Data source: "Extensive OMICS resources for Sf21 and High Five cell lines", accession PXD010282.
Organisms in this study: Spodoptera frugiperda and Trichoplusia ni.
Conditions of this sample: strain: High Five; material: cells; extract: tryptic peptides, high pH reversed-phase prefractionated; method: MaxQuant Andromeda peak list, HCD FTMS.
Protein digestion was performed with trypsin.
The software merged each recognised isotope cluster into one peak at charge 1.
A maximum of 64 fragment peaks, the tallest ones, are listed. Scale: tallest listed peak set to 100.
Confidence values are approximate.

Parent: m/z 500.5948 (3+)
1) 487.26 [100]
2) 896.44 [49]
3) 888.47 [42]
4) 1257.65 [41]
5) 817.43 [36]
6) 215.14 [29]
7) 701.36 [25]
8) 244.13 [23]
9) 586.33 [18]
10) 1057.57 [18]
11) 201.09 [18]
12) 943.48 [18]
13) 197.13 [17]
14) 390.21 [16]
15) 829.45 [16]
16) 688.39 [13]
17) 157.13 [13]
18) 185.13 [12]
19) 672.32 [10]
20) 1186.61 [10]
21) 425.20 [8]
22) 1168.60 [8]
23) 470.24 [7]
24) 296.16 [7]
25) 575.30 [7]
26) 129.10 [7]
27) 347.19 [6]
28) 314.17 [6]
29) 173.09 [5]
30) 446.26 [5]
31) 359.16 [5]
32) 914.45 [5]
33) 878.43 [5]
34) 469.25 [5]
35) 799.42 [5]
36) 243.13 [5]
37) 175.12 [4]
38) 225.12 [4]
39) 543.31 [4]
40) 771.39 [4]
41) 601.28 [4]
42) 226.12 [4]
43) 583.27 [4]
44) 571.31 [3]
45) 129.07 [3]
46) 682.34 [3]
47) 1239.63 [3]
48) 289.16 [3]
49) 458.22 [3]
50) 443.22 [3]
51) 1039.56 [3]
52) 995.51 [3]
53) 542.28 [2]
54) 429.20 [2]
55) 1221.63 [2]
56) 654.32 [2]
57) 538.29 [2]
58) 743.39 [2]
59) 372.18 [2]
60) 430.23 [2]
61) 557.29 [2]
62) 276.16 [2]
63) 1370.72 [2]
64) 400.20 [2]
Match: EIAEIDKDVPTNR
ID confidence: very high
PTMs: none
Theoretical neutral mass: 1498.7627 Da
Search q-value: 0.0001
Source protein: Regucalcin (LOC113500261, A0A7E5W7X7)
Protein's organism: Trichoplusia ni
Marked peaks:
1) 487.26 [100] (y4)
2) 896.44 [49] (b8-H2O)
3) 888.47 [42] (unknown)
4) 1257.65 [41] (y11)
5) 817.43 [36] (unknown)
6) 215.14 [29] (a2)
7) 701.36 [25] (y6)
8) 244.13 [23] (y4²⁺)
9) 586.33 [18] (y5)
10) 1057.57 [18] (y9)
11) 201.09 [18] (AE internal)
12) 943.48 [18] (unknown)
13) 197.13 [17] (VP internal)
14) 390.21 [16] (y3)
15) 829.45 [16] (y7)
16) 688.39 [13] (unknown)
17) 157.13 [13] (IA-CO internal)
18) 185.13 [12] (IA internal)
19) 672.32 [10] (unknown)
20) 1186.61 [10] (y10)
21) 425.20 [8] (b4-H2O)
22) 1168.60 [8] (y10-H2O)
23) 470.24 [7] (y4-NH3)
24) 296.16 [7] (b3-H2O)
25) 575.30 [7] (unknown)
26) 129.10 [7] (unknown)
27) 347.19 [6] (unknown)
28) 314.17 [6] (b3)
29) 173.09 [5] (AE-CO internal)
30) 446.26 [5] (unknown)
31) 359.16 [5] (DKD internal)
32) 914.45 [5] (b8)
33) 878.43 [5] (unknown)
34) 469.25 [5] (y4-H2O)
35) 799.42 [5] (b7)
36) 243.13 [5] (b2)
37) 175.12 [4] (y1)
38) 225.12 [4] (b2-H2O)
39) 543.31 [4] (unknown)
40) 771.39 [4] (unknown)
41) 601.28 [4] (unknown)
42) 226.12 [4] (unknown)
43) 583.27 [4] (unknown)
44) 571.31 [3] (unknown)
45) 129.07 [3] (unknown)
46) 682.34 [3] (unknown)
47) 1239.63 [3] (y11-H2O)
48) 289.16 [3] (y2)
49) 458.22 [3] (DKDV internal)
50) 443.22 [3] (unknown)
51) 1039.56 [3] (y9-H2O)
52) 995.51 [3] (b9-H2O)
53) 542.28 [2] (unknown)
54) 429.20 [2] (AEID internal)
55) 1221.63 [2] (unknown)
56) 654.32 [2] (unknown)
57) 538.29 [2] (b5-H2O)
58) 743.39 [2] (unknown)
59) 372.18 [2] (unknown)
60) 430.23 [2] (unknown)
61) 557.29 [2] (unknown)
62) 276.16 [2] (unknown)
63) 1370.72 [2] (y12)
64) 400.20 [2] (unknown)